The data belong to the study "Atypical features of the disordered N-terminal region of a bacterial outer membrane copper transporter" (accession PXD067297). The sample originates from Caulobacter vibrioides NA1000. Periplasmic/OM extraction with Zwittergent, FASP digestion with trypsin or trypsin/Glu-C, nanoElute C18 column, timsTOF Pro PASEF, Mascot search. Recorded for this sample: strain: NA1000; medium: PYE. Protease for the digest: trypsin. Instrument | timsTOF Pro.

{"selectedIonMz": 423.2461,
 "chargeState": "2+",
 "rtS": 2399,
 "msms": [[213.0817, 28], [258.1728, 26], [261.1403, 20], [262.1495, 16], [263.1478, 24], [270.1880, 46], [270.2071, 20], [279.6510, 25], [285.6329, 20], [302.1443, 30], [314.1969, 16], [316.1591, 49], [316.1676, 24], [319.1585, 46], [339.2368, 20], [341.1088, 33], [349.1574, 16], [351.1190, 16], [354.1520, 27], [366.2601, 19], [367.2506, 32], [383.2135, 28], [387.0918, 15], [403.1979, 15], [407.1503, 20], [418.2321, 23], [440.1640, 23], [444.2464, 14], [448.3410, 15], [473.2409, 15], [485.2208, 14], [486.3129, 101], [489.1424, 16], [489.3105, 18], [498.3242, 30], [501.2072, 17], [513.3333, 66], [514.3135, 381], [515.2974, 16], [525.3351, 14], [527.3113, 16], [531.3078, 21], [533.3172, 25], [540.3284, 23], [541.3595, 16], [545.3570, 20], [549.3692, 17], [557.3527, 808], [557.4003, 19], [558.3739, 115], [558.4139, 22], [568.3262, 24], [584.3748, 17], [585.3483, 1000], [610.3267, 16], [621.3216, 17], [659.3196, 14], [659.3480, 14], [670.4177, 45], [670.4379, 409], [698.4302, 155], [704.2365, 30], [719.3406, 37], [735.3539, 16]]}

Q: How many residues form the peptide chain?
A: 7 residues.

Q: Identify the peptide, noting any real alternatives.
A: RLPFAIE (85%)

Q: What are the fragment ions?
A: {"y_2": 261.1403, "b_2": 270.1880, "b_3": 367.2506, "a_4": 486.3129, "b_4": 514.3135, "a_5": 557.3527, "b_5-NH3": 568.3262, "b_5": 585.3483, "a_6": 670.4379, "b_6": 698.4302}

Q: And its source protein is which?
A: N-carbamoyl-L-amino acid hydrolase (CCNA_02686, A0A0H3CAG9), residues 116 to 122.